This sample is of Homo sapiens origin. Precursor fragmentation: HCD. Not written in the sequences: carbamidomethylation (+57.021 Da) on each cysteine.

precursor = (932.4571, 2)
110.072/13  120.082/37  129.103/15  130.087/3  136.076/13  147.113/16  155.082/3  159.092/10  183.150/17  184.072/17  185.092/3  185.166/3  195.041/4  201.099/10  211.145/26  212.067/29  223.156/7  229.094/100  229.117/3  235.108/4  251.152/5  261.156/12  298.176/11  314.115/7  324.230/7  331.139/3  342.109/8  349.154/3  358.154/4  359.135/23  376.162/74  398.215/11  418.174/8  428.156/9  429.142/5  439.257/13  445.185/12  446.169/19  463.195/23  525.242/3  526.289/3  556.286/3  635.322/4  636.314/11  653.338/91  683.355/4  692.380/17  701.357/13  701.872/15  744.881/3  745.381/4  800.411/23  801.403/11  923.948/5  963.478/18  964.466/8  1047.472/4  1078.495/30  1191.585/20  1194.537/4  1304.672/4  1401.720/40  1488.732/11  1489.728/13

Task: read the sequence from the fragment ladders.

Precursor m/z 932.4571 at 2+ works out to 1862.900 Da neutral mass.

y-ion ladder, read starting at the C-terminus, from H2O plus a proton (19.018):
y1 147.113: +128.095 = K
y2 261.156: +114.043 = N
y3 398.215: +137.059 = H
y5 556.286: +158.071 = perhaps A + S, or G + T (order unknown)
y6 653.338: +97.052 = P
y7 800.411: +147.073 = F
y8 963.478: +163.067 = Y
y9 1078.495: +115.017 = D
y10 1191.585: +113.090 = L/I
y11 1304.672: +113.087 = L/I
y12 1401.720: +97.048 = P
Last y -> MH+ (whole peptide): 462.19 = a gap of unknown composition

b ions read from the N-terminal end; the starting point is a proton (1.007):
b2 229.094: +228.087 = perhaps M + P, or N + N (order unknown)
b3 376.162: +147.068 = F
b4 463.195: +87.033 = S

Result: <228.087>FSPLLDYFP<158.071>HNK, incomplete where a mass is shown. Any L could be I.

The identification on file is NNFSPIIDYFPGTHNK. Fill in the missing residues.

228.087 = NN (calculated 228.086)
158.071 = GT (calculated 158.069)
Whole peptide: calculated 1862.895 Da, measured 1862.900.

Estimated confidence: 0.99
Peak labels:
y1: 147.113
y2: 261.156
y3: 398.215
y5: 556.286
y6: 653.338
y7: 800.411
y8: 963.478
y9: 1078.495
y10: 1191.585
y11: 1304.672
y12: 1401.720
y12 2+: 701.357
y13 2+: 744.881
b2: 229.094
b3: 376.162
b4: 463.195
y1-H2O: 129.103
y1-NH3: 130.087
y6-H2O: 635.322
y6-NH3: 636.314
b2-NH3: 212.067
b3-H2O: 358.154
b3-NH3: 359.135
b4-H2O: 445.185
b4-NH3: 446.169
b9-NH3: 1047.472
b10-NH3: 1194.537
a2: 201.099
precursor-NH3 2+: 923.948
internal PG: 155.082
internal PI-CO: 183.150
internal SP: 185.092
internal PI: 211.145
internal ID: 229.117
internal FS: 235.108
internal SPI: 298.176
internal PII: 324.230
internal NFS-H2O: 331.139
internal NFS: 349.154
internal PIID: 439.257
imm H: 110.072
imm F: 120.082
imm Y: 136.076
y13 2+ iso1: 745.381